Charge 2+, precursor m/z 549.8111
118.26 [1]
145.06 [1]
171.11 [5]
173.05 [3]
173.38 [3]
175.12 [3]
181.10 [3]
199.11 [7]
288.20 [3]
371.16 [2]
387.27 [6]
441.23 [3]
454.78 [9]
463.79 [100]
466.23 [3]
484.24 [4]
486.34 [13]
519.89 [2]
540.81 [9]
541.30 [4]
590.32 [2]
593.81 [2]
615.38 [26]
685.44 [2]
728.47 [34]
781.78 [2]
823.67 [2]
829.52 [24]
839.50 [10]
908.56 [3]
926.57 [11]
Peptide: GDPTLEVVLR, probability 0.99
Modified residues: none | Error: -0.4 ppm | Source protein: pH-gated potassium channel KcsA (kcsA, A0A0D8FR60) | Residues: 159-168 | Taxon: Ferrimicrobium acidiphilum | Neutral mass: 1097.608 Da | Order not shown by the fragments: G1-D2
Fragment matches: a2+ (145.06); internal PT-CO (171.11); b2+ (173.05); y1+ (175.12); internal PT-H2O (181.10); internal PT (199.11); y2+ (288.20); b4+ (371.16); y3+ (387.27); internal PTLE (441.23); y8-H2O++ (454.78); y8++ (463.79); b5-H2O+ (466.23); b5+ (484.24); y4+ (486.34); p-H2O++ (540.81); p-NH3++ (541.30); y5+ (615.38); y6+ (728.47); y7+ (829.52); y8-H2O+ (908.56); y8+ (926.57)

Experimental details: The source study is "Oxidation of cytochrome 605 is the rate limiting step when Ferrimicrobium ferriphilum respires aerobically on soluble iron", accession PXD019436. The material is from Ferrimicrobium acidiphilum DSM 19497. The sample: strain: DSM 19497; material: cells. Digestion: trypsin. Spectra were acquired by HCD fragmentation; the instrument was Orbitrap Fusion.